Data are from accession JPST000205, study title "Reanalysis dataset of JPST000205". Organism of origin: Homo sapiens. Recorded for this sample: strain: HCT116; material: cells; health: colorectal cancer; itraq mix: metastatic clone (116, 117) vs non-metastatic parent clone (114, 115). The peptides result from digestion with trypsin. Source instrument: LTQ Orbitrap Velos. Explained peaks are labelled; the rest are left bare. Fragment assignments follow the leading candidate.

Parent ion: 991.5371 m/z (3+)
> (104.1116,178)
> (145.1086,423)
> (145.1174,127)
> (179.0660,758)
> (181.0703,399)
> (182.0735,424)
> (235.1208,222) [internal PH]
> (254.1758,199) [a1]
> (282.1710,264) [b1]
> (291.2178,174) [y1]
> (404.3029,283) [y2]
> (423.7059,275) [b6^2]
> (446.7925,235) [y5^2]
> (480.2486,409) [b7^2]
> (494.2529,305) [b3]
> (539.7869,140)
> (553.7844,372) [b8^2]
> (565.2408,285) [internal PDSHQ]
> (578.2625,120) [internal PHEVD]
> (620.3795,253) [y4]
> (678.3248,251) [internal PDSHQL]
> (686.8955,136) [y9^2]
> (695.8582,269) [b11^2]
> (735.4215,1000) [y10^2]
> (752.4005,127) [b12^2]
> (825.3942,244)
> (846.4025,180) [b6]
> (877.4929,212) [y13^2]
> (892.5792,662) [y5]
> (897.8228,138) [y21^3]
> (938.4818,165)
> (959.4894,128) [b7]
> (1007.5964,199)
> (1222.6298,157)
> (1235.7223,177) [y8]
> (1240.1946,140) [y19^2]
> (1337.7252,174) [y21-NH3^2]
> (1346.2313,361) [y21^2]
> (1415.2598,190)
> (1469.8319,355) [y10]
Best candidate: [+144.1021]-HPDSHQLFIGNLPHEVDK[+144.1021]SELK[+144.1021] [99%]
Modifications: an iTRAQ 4-plex tag on the N-terminus, an iTRAQ 4-plex tag on K18 and an iTRAQ 4-plex tag on K22 | Theoretical neutral mass: 2971.5881 Da | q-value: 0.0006 | From protein: Ras GTPase-activating protein-binding protein 1 (G3BP1, Q13283) | Position in protein: 336-357 | Precursor neutral mass: 2971.589 Da | Residues whose order the peaks leave open: P2-D3, S4-Q6, G10-N11, E15-D17, S19-E20